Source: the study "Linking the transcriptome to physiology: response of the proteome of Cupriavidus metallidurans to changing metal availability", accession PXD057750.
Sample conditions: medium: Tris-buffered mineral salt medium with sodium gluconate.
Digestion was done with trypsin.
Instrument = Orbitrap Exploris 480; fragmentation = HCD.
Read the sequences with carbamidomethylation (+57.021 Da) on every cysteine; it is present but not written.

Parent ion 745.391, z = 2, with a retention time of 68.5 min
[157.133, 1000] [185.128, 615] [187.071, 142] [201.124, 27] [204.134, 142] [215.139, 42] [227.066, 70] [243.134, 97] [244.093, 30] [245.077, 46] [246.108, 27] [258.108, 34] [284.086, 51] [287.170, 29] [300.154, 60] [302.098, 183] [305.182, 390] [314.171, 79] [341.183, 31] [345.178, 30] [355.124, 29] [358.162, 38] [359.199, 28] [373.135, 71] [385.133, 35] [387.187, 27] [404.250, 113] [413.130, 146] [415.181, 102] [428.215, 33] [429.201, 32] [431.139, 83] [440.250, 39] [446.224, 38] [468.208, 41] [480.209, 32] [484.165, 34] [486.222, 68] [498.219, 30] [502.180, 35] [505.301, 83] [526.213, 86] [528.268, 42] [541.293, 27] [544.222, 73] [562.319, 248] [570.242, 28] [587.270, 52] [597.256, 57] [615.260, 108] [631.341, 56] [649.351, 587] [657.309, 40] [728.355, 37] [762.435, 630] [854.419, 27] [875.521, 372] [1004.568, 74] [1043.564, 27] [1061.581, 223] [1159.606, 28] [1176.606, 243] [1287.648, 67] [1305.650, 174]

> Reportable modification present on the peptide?
No, there is none to report.

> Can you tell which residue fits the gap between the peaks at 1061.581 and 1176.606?
The gap comes to 115.025. The residue that fits is aspartate (D), residue mass 115.027.

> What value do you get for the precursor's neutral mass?
A neutral mass of 1488.767 Da follows from (m/z − 1.00728) × 2.

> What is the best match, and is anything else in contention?
1. ALEDGEIISGTVTGK	99%

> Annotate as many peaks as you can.
a2 (157.133), b2 (185.128), int. GE (187.071), int. IS (201.124), y2 (204.134), int. LE-CO (215.139), int. ED-H2O (227.066), int. LE (243.134), int. ED (245.077), int. SGT (246.108), int. EDG-H2O (284.086), y3-H2O (287.170), int. GEI (300.154), int. EDG (302.098), y3 (305.182), b3 (314.171), int. SGTV (345.178), int. LED (358.162), y4 (404.250), int. LEDG (415.181), b4 (429.201), int. EDGE (431.139), b5-H2O (468.208), b5 (486.222), y5 (505.301), y6 (562.319), a6 (587.270), b6-H2O (597.256), b6 (615.260), y7-H2O (631.341), y7 (649.351), b7 (728.355), y8 (762.435), y9 (875.521), y10 (1004.568), y11-H2O (1043.564), y11 (1061.581), y12 (1176.606), y13-H2O (1287.648), y13 (1305.650)

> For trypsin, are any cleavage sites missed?
There are none.

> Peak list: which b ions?
b2, b3, b4, b5, b6 and b7.

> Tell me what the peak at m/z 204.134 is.
m/z 204.134 is due to y2, that is, the last 2 residues (GK), charge 1+.